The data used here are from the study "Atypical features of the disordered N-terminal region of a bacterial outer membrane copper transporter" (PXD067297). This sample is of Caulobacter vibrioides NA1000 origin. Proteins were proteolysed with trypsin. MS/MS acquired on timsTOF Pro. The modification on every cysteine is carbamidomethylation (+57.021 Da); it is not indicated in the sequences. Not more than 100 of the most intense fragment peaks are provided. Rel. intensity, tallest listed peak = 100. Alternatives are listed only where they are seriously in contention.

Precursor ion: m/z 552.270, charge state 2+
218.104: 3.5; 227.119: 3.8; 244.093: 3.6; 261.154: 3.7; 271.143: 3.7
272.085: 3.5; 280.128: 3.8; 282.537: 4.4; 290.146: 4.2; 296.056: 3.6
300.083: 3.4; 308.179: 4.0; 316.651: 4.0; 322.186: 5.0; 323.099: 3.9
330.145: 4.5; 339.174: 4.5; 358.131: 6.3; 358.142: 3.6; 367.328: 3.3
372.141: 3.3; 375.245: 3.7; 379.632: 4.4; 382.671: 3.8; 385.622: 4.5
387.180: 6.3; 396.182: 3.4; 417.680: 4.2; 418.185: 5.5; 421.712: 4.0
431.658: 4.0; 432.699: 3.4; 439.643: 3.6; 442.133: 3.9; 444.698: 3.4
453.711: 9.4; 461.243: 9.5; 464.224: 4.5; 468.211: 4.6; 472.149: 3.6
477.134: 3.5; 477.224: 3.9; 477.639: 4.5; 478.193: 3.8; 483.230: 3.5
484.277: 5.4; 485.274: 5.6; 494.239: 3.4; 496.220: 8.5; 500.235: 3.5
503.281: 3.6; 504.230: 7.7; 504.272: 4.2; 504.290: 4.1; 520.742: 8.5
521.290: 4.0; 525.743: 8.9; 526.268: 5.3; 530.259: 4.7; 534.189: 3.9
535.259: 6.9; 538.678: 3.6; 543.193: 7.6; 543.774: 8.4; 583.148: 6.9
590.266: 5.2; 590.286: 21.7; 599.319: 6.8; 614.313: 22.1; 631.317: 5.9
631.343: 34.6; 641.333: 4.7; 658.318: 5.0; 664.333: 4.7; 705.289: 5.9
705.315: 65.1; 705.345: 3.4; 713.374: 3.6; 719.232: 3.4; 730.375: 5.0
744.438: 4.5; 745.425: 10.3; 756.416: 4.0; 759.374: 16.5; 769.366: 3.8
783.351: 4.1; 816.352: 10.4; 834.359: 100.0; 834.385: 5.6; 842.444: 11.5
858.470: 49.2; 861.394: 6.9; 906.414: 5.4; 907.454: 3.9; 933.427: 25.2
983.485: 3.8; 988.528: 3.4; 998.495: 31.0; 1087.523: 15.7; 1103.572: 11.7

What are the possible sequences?
GLVEDETANR
Assignment confidence: 99%
Could also be: none in contention

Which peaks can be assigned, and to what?
417.680 y7^2+; 461.243 y4; 590.286 y5; 705.315 y6; 816.352 y7-H2O; 834.359 y7; 933.427 y8

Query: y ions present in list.
y4, y5, y6, y7 and y8.